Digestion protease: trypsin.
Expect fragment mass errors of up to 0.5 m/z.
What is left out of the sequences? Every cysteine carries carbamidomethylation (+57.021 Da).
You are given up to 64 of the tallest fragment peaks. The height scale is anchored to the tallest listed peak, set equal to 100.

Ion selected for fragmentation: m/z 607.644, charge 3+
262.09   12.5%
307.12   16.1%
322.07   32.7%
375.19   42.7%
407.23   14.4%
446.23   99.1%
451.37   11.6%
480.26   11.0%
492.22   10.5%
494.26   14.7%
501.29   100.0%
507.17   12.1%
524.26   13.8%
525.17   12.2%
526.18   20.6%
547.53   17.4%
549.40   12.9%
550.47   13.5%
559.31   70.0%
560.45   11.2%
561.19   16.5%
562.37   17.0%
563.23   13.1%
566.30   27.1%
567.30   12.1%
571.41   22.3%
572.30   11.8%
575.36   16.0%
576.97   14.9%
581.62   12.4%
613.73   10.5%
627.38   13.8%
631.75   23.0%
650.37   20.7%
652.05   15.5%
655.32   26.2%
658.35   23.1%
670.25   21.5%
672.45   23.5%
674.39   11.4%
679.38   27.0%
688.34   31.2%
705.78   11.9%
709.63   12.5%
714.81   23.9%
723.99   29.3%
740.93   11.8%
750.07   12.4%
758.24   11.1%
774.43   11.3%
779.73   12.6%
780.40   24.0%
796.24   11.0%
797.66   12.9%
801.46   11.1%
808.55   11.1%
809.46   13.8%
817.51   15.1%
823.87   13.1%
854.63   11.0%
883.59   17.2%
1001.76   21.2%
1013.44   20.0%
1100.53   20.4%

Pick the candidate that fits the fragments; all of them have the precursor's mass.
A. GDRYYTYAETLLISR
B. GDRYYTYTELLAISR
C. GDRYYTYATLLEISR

GDRYYTYTELLAISR, listed as B. b and y ions matched in the spectrum: 9 for A, 15 for B and 8 for C.

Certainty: 99%
Peak annotations: [(262.09, "y2 +SR"), (375.19, "y3 +I"), (446.23, "y4 +A"), (559.31, "y5 +L"), (672.45, "y6 +L"), (801.46, "y7 +E"), (492.22, "b4"), (655.32, "b5 +Y"), (631.75, "b10++"), (688.34, "b11++ +L"), (723.99, "b12++ +A"), (780.40, "b13++ +I"), (823.87, "b14++ +S"), (560.45, "y5 isotope")]